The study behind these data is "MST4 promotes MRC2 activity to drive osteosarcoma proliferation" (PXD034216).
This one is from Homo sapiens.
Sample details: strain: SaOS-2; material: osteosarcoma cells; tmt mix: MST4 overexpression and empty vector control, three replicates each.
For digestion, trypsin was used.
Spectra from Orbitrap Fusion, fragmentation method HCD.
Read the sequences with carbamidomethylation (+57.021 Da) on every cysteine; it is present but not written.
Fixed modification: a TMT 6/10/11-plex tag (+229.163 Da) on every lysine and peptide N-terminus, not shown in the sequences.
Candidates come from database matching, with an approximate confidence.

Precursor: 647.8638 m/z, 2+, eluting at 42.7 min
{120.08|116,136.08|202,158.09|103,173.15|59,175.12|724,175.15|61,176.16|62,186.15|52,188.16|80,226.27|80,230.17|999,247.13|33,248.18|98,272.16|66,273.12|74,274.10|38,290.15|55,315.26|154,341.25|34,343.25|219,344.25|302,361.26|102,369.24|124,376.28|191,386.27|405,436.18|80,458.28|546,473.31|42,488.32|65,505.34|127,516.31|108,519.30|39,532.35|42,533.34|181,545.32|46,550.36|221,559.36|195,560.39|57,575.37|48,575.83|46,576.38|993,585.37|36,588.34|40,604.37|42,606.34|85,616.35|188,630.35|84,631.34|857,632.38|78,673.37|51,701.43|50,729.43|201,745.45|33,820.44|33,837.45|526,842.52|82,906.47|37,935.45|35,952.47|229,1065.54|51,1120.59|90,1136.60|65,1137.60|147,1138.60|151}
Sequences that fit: {"LN(deam)SAIIYDR": "very strong, 99%"}
Mods: deamidation on N2
Elemental formula: C55[13C]4H96N13[15N]O18
Monoisotopic mass: 1293.7132 Da
Precursor error: -0.1 ppm
Intensity explained: 44%
Bonds covered: 8 of 8
Source protein: Ribonucleoside-diphosphate reductase large subunit (RRM1, P23921)
Order taken from the database: none
Explained peaks: [(136.08, "imm. Y"), (158.09, "y1-17"), (175.12, "y1"), (230.17, "tag ion"), (272.16, "int SAI"), (273.12, "y2-17"), (274.10, "int N(deam)SA"), (290.15, "y2"), (315.26, "a1"), (343.25, "b1"), (436.18, "y3-17"), (458.28, "b2"), (545.32, "b3"), (616.35, "b4"), (729.43, "b5"), (837.45, "y7"), (842.52, "b6"), (935.45, "y8-17"), (952.47, "y8")]